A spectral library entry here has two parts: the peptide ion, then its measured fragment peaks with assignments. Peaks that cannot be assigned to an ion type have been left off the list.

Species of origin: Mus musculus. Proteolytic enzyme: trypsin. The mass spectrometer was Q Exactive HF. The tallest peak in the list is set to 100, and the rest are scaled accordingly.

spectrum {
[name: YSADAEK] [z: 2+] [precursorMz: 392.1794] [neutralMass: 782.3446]
620.288 (43) (y(6)) | 602.279 (3) (y(6)-18) | 533.256 (17) (y(5)) | 462.218 (10) (y(4)) | 444.209 (1) (y(4)-18) | 387.150 (2) (ADAE internal) |
347.192 (14) (y(3)) | 345.140 (6) (SADA internal) | 316.114 (2) (DAE internal) | 276.155 (8) (y(2)) | 274.103 (9) (SAD internal) | 258.145 (8) (y(2)-18) |
258.108 (4) (ADA internal) | 251.102 (4) (b(2)) | 223.107 (17) (a(2)) | 201.087 (3) (AE internal) | 187.071 (5) (AD internal) | 159.076 (5) (SA internal) |
147.113 (16) (y(1)) | 136.076 (100) (immonium Y) | 130.086 (8) (y(1)-17)
}
Reliability: 99%

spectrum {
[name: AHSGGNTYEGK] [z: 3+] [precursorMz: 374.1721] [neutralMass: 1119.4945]
808.353 (2) (y(8)-17) | 750.342 (3) (y(7)-18) | 625.271 (7) (b(7)) | 607.259 (8) (b(7)-18) | 597.285 (7) (y(5)) | 524.221 (25) (b(6)) |
506.212 (6) (b(6)-18) | 496.241 (35) (y(4)) | 410.178 (25) (b(5)) | 382.183 (9) (a(5)) | 333.177 (33) (y(3)) | 315.166 (100) (y(3)-18) |
296.136 (15) (b(3)) | 278.125 (9) (b(3)-18) | 209.103 (90) (b(2)) | 204.134 (78) (y(2)) | 186.124 (19) (y(2)-18) | 181.108 (18) (a(2)) |
147.113 (66) (y(1)) | 136.076 (64) (immonium Y) | 130.087 (54) (y(1)-17)
}
Reliability: 99%